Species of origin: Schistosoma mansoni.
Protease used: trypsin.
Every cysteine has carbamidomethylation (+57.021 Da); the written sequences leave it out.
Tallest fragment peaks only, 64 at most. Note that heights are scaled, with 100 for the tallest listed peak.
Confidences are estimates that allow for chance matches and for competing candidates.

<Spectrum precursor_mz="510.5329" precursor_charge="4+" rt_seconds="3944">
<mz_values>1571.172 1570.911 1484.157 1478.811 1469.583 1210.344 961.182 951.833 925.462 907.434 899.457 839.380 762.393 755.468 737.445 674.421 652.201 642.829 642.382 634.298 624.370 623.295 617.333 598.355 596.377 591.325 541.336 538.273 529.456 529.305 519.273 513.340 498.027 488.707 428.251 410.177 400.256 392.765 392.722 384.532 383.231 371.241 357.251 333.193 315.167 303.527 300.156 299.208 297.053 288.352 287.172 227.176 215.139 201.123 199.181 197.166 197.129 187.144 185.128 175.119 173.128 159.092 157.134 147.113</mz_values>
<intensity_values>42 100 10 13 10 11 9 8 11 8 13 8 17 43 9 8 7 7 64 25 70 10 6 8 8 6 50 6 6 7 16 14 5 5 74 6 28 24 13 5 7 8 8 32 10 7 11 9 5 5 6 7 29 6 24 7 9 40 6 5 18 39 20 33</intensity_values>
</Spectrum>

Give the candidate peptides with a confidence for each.
KGEILTLLASNHKDWWK
Posterior probability: 99%
Competing matches: -

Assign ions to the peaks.
y1: 147.113
int. LA-CO: 157.134
immonium W: 159.092
int. LA: 185.128
int. LT-CO: 187.144
int. LT-H2O: 197.129
int. IL-CO: 199.181
int. LT: 215.139
int. IL: 227.176
a3: 287.172
int. GEI: 300.156
b3: 315.167
y2: 333.193
a4: 400.256
int. ASNH: 410.177
b4: 428.251
a5: 513.340
y3: 519.273
b5: 541.336
b6-H2O: 624.370
y4: 634.298
b6: 642.382
y10++: 642.829
b7: 755.468
y5: 762.393
y6: 899.457

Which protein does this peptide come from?
Spectrin alpha chain (A0A5K4F8H0), residues 991 to 1007.